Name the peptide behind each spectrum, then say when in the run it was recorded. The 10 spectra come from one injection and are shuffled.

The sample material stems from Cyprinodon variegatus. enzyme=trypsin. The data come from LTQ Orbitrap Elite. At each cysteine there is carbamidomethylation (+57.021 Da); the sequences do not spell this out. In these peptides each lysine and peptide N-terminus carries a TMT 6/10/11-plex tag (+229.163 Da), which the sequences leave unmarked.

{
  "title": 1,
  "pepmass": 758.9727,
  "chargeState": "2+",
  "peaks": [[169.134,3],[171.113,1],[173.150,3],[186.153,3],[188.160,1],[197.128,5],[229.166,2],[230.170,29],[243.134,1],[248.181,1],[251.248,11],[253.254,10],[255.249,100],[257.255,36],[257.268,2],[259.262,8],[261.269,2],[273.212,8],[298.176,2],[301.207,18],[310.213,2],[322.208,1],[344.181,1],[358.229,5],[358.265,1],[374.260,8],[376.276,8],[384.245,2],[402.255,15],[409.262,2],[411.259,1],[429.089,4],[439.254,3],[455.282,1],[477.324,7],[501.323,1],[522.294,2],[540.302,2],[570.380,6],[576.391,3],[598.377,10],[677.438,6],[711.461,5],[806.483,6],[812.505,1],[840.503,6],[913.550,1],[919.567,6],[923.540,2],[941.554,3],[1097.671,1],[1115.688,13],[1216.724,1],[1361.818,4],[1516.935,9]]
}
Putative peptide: ATPVLETVTK
Confidence: 99%
Peaks accounted for:
230.170	cleaved tag
273.212	a1
298.176	int(TPV)
301.207	b1
310.213	int(PVL)
344.181	int(LET)
358.265	y1-H2O
374.260	a2
376.276	y1
384.245	b2-H2O
402.255	b2
411.259	int(TPVL)
439.254	int(PVLE)
477.324	y2
540.302	int(PVLET)
570.380	a4
576.391	y3
598.377	b4
677.438	y4
711.461	b5
806.483	y5
812.505	a6
840.503	b6
913.550	a7
919.567	y6
923.540	b7-H2O
941.554	b7
1097.671	y8-H2O
1115.688	y8
1216.724	y9
1516.935	parent
Elution time: 102.1 minutes

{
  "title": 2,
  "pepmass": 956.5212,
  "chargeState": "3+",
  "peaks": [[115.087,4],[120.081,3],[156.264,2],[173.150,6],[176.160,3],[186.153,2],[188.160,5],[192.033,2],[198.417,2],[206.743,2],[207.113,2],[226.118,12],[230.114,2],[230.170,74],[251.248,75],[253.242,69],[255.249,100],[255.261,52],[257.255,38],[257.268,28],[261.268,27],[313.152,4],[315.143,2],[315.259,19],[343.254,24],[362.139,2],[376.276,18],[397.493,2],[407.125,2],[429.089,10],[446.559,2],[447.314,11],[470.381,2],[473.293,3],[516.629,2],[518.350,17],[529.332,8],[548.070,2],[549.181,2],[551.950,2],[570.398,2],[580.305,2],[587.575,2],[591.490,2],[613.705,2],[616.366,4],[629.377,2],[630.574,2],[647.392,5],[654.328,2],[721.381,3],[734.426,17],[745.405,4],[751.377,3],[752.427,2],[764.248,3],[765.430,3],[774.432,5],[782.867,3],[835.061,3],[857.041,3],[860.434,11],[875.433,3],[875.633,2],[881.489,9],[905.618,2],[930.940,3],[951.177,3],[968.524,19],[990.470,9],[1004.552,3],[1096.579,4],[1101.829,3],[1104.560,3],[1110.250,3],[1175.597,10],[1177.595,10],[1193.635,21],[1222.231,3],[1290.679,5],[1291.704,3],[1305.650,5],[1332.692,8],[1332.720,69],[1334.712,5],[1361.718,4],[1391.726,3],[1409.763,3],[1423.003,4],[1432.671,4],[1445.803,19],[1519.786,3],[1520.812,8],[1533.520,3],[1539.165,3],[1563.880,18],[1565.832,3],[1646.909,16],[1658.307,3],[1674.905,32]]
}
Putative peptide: IWSEDKDITQPQSFSEAAK
Confidence: 99%
Peaks accounted for:
120.081	F immonium
230.170	cleaved tag
313.152	int(PQS)
315.259	a1
343.254	b1
376.276	y1
447.314	y2
518.350	y3
529.332	b2
616.366	b3
629.377	y4-H2O
647.392	y4
734.426	y5
745.405	b4
860.434	b5
881.489	y6
968.524	y7
1004.552	y14^2+
1096.579	y8
1175.597	b16^2+
1193.635	y9
1332.720	b7
1445.803	b8
1646.909	a10
1674.905	b10
Elution time: 122.5 minutes

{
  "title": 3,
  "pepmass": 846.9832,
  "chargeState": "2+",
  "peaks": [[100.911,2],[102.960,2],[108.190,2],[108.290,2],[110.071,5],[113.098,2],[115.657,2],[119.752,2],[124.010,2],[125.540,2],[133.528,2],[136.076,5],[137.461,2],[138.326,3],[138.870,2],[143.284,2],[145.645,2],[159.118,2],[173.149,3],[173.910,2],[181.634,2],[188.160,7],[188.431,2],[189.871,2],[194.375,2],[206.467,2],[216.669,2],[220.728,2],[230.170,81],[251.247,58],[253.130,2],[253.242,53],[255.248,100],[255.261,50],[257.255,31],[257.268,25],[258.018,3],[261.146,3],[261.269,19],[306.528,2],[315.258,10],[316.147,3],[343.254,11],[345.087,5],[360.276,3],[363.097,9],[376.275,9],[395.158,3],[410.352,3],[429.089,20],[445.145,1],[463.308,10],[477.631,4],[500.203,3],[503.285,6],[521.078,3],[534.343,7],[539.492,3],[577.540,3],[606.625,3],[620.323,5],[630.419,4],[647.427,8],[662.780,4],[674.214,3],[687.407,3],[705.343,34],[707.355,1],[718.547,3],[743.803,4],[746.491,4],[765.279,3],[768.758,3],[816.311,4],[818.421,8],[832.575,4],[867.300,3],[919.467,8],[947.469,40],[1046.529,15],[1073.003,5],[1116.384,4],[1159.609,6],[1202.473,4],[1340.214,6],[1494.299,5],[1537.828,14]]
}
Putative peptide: ICSDLEVLASK
Confidence: 99%
Peaks accounted for:
230.170	cleaved tag
315.258	a1
316.147	int(SDL)
343.254	b1
345.087	int(CSD-H2O)
363.097	int(CSD)
376.275	y1
463.308	y2
503.285	b2
534.343	y3
647.427	y4
705.343	b4
746.491	y5
818.421	b5
919.467	a6
947.469	b6
1046.529	b7
1159.609	b8
Elution time: 141.7 minutes

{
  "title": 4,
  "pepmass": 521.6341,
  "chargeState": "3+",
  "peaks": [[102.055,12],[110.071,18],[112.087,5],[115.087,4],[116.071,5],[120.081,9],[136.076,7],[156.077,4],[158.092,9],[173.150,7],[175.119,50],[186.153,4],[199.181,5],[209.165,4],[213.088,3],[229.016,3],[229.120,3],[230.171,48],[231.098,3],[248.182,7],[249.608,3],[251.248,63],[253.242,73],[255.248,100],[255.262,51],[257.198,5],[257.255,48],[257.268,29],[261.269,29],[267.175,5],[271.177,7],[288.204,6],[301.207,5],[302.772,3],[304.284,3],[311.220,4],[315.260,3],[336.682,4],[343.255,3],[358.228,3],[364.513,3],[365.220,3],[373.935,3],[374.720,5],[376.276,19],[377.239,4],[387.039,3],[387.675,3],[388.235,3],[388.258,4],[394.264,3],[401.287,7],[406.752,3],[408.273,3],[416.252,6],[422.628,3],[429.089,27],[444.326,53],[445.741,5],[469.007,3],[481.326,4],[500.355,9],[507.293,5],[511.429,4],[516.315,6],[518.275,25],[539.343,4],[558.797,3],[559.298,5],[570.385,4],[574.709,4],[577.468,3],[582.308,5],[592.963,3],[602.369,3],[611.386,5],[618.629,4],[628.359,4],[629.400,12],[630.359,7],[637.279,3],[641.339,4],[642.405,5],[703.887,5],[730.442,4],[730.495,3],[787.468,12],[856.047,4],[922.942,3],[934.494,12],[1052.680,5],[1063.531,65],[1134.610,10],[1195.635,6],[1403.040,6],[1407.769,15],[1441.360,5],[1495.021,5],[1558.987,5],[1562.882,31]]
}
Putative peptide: FRNEGTEVLLR
Confidence: 99%
Peaks accounted for:
102.055	E immonium
112.087	R-NH3 immonium
120.081	F immonium
158.092	y1-NH3
175.119	y1
230.171	cleaved tag
267.175	b2^2+
271.177	y2-NH3
288.204	y2
377.239	b1
401.287	y3
500.355	y4
516.315	b2-NH3
611.386	y5-H2O
629.400	y5
630.359	b3-NH3
730.442	y6
787.468	y7
934.494	b6
1063.531	b7
1562.882	parent
Elution time: 86.7 minutes

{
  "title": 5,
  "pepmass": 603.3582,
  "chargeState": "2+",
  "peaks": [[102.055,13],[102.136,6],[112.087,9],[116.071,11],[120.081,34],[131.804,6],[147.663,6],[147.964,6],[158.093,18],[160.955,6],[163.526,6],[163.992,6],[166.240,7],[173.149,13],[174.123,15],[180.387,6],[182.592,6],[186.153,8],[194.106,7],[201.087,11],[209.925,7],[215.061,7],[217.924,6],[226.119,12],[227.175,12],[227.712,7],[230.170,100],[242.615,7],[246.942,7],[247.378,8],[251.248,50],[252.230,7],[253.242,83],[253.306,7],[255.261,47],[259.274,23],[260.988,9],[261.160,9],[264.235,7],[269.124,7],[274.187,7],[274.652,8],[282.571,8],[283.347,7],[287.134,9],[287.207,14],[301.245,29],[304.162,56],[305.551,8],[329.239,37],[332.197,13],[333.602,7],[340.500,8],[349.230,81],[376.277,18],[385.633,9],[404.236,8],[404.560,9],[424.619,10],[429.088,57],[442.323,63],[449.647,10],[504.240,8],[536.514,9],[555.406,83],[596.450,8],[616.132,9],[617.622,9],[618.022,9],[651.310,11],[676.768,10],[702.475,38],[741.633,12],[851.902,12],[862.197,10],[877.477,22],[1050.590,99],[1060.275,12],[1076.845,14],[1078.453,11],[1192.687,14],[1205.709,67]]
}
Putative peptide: VLLFAEER
Confidence: 98%
Peaks accounted for:
102.055	E immonium
112.087	R-NH3 immonium
120.081	F immonium
158.093	y1-NH3
230.170	cleaved tag
287.134	y2-NH3
301.245	a1
304.162	y2
329.239	b1
332.197	int(LFA)
442.323	b2
504.240	y4
555.406	b3
651.310	y5
702.475	b4
877.477	y7
1205.709	parent
Elution time: 125.5 minutes

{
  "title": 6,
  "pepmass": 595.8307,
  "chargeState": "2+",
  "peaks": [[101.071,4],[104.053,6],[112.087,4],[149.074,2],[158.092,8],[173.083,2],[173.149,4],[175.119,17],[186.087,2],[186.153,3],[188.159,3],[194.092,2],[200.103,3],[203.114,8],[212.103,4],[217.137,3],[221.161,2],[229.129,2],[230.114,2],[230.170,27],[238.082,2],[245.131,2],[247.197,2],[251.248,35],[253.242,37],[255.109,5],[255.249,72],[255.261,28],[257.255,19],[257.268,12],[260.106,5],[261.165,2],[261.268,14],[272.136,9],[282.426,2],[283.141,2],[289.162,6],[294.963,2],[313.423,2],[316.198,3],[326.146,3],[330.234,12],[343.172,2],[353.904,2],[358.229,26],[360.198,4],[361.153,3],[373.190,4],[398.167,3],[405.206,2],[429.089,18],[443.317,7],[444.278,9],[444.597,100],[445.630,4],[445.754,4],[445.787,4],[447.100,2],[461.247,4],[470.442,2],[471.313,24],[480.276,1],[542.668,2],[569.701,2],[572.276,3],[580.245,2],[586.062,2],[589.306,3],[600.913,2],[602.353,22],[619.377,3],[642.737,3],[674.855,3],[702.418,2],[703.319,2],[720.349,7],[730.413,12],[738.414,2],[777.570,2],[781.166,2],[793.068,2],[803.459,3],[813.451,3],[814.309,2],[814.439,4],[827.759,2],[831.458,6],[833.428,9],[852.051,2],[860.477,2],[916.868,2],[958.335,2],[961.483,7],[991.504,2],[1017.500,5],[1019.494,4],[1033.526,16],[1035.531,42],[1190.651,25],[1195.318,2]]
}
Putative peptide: QIMQTANR
Confidence: 99%
Peaks accounted for:
101.071	Q immonium
104.053	M immonium
112.087	R-NH3 immonium
158.092	y1-NH3
175.119	y1
230.170	cleaved tag
272.136	y2-NH3
289.162	y2
330.234	a1
343.172	y3-NH3
358.229	b1
360.198	y3
361.153	int(MQT)
373.190	int(IMQ)
443.317	a2
461.247	y4
471.313	b2
572.276	y5-NH3
589.306	y5
602.353	b3
702.418	a4
703.319	y6-NH3
720.349	y6
730.413	b4
803.459	a5
813.451	b5-H2O
814.439	b5-NH3
831.458	b5
833.428	y7
1190.651	parent
Elution time: 54.6 minutes

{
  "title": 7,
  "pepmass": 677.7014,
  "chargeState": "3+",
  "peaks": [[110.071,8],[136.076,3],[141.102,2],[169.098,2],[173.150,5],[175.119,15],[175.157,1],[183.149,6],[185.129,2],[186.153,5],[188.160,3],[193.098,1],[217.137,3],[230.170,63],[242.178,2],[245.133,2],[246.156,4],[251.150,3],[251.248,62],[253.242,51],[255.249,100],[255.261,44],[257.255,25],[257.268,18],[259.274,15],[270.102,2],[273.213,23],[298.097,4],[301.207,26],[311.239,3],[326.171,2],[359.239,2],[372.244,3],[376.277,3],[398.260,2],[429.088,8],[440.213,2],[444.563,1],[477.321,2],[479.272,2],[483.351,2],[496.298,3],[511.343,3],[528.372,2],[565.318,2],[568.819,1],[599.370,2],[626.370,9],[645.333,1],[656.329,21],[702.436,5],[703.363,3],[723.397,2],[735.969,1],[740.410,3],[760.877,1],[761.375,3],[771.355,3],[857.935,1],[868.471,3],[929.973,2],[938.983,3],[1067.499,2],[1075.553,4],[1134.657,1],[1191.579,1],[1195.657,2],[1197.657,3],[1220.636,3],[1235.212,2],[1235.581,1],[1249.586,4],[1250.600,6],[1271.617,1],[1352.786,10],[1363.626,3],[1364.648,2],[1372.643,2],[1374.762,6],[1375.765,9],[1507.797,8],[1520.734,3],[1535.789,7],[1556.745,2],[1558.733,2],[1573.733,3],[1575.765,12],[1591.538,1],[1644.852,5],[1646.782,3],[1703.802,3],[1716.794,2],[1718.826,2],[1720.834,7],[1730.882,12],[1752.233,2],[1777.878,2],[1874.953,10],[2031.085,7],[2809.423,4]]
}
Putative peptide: APIDNYKDCHLAR
Confidence: 99%
Peaks accounted for:
110.071	H immonium
136.076	Y immonium
175.119	y1
230.170	cleaved tag
246.156	y2
273.213	a1
301.207	b1
326.171	int(PID)
359.239	y3
398.260	b2
440.213	int(PIDN)
479.272	y4-NH3
483.351	a3
496.298	y4
511.343	b3
626.370	b4
656.329	y5
703.363	y9^2+
740.410	b5
760.877	y10^2+
771.355	y6
1375.765	b8
1507.797	a9
1520.734	y10
1535.789	b9
1730.882	y12
2031.085	parent
Elution time: 72.6 minutes

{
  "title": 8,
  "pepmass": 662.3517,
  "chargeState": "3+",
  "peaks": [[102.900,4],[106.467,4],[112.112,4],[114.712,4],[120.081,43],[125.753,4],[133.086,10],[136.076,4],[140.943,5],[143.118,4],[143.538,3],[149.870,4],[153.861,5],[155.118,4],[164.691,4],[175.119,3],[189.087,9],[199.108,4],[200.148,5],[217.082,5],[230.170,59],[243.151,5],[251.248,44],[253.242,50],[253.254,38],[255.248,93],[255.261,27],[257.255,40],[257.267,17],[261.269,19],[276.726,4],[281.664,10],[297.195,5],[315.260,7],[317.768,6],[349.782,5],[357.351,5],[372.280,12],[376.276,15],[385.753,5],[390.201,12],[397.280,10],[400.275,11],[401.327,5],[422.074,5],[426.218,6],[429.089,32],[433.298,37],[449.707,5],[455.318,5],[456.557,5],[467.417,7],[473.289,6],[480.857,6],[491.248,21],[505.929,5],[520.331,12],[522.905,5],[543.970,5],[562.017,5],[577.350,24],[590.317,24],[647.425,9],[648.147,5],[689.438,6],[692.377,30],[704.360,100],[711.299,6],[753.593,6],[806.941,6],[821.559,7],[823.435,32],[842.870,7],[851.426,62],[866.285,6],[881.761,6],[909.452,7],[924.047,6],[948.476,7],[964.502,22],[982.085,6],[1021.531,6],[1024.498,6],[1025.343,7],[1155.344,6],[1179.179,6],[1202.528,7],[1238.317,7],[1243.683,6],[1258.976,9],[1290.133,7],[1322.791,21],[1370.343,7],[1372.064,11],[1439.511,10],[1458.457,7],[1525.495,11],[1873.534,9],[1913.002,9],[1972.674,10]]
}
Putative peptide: CTVNFLLSEDGSGK
Confidence: 99%
Peaks accounted for:
120.081	F immonium
230.170	cleaved tag
376.276	y1
390.201	b1
433.298	y2
491.248	b2
520.331	y3
577.350	y4
590.317	b3
692.377	y5
704.360	b4
823.435	a5
851.426	b5
1021.531	y8
Elution time: 130.3 minutes

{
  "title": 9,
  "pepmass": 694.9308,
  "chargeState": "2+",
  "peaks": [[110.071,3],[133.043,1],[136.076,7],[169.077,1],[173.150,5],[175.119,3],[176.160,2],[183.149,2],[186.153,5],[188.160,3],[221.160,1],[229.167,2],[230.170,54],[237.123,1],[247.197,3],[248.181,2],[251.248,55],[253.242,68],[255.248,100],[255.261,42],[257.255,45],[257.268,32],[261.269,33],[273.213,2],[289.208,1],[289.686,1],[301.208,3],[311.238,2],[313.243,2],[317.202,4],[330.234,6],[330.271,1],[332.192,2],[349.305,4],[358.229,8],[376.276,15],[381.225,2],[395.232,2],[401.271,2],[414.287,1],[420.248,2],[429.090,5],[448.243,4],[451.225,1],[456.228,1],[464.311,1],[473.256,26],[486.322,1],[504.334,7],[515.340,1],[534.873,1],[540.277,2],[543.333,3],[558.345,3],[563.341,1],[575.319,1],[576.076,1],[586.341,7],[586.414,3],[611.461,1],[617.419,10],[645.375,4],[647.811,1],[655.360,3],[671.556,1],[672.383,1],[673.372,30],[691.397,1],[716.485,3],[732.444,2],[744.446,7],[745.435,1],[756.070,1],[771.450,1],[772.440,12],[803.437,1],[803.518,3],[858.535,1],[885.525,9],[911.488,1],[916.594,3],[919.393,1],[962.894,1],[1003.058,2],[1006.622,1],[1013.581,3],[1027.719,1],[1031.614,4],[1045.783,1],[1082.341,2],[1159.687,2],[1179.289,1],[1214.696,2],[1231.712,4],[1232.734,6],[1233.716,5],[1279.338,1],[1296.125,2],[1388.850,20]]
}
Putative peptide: QDLSVLQK
Confidence: 99%
Peaks accounted for:
230.170	cleaved tag
330.234	a1
358.229	b1
376.276	y1
456.228	b2-NH3
473.256	b2
486.322	y2-H2O
504.334	y2
558.345	a3
586.341	b3
617.419	y3
645.375	a4
655.360	b4-H2O
673.372	b4
716.485	y4
744.446	a5
772.440	b5
803.518	y5
885.525	b6
1013.581	b7
1388.850	parent
Elution time: 101.9 minutes

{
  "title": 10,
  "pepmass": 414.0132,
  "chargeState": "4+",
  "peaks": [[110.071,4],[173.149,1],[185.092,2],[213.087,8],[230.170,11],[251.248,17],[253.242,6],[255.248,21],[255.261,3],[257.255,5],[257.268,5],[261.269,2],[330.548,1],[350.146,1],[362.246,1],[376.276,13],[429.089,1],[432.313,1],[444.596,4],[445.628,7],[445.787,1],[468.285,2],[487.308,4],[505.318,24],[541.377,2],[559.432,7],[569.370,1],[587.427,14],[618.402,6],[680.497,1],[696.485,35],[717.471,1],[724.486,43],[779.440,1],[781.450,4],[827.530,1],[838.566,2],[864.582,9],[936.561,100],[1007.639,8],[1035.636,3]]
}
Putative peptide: KHPDVIEK
Confidence: 99%
Peaks accounted for:
110.071	H immonium
185.092	int(PD-CO)
213.087	int(PD)
230.170	cleaved tag
350.146	int(HPD)
376.276	y1
487.308	y2-H2O
505.318	y2
559.432	a1
587.427	b1
618.402	y3
696.485	a2
717.471	y4
724.486	b2
936.561	b4
1007.639	a5
1035.636	b5
Elution time: 56.5 minutes